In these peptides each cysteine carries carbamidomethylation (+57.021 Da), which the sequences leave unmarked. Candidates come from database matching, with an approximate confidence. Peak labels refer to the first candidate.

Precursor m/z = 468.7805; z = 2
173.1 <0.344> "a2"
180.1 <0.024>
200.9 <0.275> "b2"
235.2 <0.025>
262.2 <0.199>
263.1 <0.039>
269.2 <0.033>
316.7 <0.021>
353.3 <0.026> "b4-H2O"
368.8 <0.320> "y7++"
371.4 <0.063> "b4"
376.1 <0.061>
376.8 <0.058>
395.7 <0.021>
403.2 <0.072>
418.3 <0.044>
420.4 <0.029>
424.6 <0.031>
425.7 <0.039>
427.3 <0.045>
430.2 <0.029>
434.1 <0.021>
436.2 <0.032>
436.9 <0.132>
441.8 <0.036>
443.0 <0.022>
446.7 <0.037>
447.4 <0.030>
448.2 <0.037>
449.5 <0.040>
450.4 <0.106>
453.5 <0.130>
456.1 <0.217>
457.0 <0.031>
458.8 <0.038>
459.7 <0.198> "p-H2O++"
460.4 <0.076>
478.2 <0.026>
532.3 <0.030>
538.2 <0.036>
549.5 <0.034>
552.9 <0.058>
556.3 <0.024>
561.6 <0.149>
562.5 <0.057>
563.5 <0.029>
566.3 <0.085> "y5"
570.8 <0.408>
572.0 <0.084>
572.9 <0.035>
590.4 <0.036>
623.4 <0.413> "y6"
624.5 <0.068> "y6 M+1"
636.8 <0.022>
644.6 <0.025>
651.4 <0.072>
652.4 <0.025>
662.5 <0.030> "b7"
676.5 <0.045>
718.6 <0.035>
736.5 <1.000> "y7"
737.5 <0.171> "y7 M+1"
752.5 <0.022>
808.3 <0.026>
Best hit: TVIGYGAKK, probability 0.99
Modified residues: none | Precursor error: +2.6 ppm | Matched intensity: 50% | Backbone bonds with an ion: 4 of 8 | Order not fixed by the main ion series: T1-V2, Y5-A7

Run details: The study examines how salt (NaCl) concentration in the growth medium affects squalene metabolism in the thraustochytrid Thraustochytrium sp. ATCC 26185. Cells grown at 0 and 5 g/L NaCl were harvested at the point of highest specific squalene productivity and compared by fractionated proteomics. Conditions of this sample: organism: Thraustochytrium sp; strain: ATCC 26185; material: cells; treatment: NaCl 0 g/L. The digestion used trypsin. Fragmentation | CID. Fragment m/z values are accurate only to about 0.5.